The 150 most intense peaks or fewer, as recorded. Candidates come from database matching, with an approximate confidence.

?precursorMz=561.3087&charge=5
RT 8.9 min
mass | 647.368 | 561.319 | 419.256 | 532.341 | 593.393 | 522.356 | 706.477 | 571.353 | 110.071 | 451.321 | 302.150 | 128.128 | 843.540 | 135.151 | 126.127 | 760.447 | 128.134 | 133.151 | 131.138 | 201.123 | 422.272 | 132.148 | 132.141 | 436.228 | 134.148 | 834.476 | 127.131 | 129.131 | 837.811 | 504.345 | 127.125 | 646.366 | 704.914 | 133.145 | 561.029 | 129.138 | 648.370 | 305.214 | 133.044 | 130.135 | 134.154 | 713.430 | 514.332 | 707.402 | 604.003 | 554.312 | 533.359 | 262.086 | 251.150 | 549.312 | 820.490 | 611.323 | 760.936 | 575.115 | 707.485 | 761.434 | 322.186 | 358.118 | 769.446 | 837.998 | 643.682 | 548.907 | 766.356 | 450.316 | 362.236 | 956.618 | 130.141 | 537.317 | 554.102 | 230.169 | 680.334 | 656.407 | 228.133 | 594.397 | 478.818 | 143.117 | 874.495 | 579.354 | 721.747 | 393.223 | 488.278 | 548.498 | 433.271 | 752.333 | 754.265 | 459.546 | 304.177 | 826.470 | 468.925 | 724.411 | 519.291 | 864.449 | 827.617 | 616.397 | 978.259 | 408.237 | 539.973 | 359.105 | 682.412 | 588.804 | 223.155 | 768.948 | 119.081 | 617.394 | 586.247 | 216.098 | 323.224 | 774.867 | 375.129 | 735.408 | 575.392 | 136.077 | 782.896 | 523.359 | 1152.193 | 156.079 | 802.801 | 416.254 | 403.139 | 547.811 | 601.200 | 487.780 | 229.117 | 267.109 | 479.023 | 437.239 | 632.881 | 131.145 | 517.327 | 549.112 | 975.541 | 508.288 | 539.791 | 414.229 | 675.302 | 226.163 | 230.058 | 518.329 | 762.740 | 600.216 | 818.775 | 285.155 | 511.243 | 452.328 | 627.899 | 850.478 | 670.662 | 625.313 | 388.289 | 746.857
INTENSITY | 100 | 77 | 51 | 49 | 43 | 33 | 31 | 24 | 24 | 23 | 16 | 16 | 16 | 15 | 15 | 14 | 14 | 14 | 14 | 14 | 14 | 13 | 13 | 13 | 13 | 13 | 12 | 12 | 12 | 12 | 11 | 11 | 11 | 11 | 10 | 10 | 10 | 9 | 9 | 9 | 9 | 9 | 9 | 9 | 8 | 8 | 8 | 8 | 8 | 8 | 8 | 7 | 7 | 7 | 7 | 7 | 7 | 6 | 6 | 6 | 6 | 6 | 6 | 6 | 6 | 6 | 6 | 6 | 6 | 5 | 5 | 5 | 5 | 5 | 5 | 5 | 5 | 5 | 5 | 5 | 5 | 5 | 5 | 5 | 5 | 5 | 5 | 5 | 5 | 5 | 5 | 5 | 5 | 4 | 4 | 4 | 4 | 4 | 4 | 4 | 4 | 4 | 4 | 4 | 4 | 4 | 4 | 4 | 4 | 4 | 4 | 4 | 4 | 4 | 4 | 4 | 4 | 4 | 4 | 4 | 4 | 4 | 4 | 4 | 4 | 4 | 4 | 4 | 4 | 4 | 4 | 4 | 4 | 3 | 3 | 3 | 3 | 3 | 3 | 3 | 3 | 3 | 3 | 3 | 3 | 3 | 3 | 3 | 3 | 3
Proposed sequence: (tmtpro)-GGIDINTC(cam)NQNGLNALHLAAK(tmtpro)
Confidence in the match: 0.99
Molecular formula: C107[13C]14H202N32[15N]4O37S | Monoisotopic mass: 2801.5103 Da | Error: -1.1 ppm | Intensity explained: 63% | Bonds covered: 19 of 20 | From protein: Ankyrin-2 (ANK2, Q01484) | Residues: 53-73 | Taxon: Homo sapiens | Precursor neutral mass: 2801.507 Da | Order taken from the database: N9-Q10
Ions assigned:
110.071: H immonium
126.127: reporter ion
127.125: reporter ion
127.131: reporter ion
128.128: reporter ion
128.134: reporter ion
129.131: reporter ion
129.138: reporter ion
130.135: reporter ion
130.141: reporter ion
131.138: reporter ion
131.145: reporter ion
132.141: reporter ion
132.148: reporter ion
133.044: C(cam) immonium
133.145: reporter ion
133.151: reporter ion
134.148: reporter ion
134.154: reporter ion
135.151: reporter ion
201.123: int ID-CO
216.098: int NT
223.155: int LH-CO
226.163: y1++
228.133: int IN
229.117: int ID
251.150: int LH
262.086: int TC(cam)
285.155: int NGL
305.214: whole tag
322.186: int ALH
362.236: b1
393.223: int HLAA
403.139: int C(cam)NQ
419.256: b2
422.272: y5++
436.228: int NALH
451.321: y1
452.328: y1 13C
478.818: y6++
504.345: a3
514.332: y7++
522.356: y2
523.359: y2 13C
532.341: b3
571.353: y8++
593.393: y3
594.397: y3 13C
627.899: y9++
643.682: y15+++
647.368: b4
648.370: b4 13C
656.407: y10++
704.914: y11-NH3++
706.477: y4
707.485: y4 13C
713.430: y11++
760.447: b5
768.948: y12-NH3++
769.446: y12-NH3++ 13C
834.476: y13++
843.540: y5
874.495: b6
956.618: y6
975.541: b7

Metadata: The sample was prepared from Homo sapiens. The sample: run type: fraction series; material: spinal cord tissue; extract: high-pH reversed-phase peptide fraction; fraction: 06. Protease for the digest: trypsin. Acquisition details: instrument Orbitrap Astral, fragmentation HCD.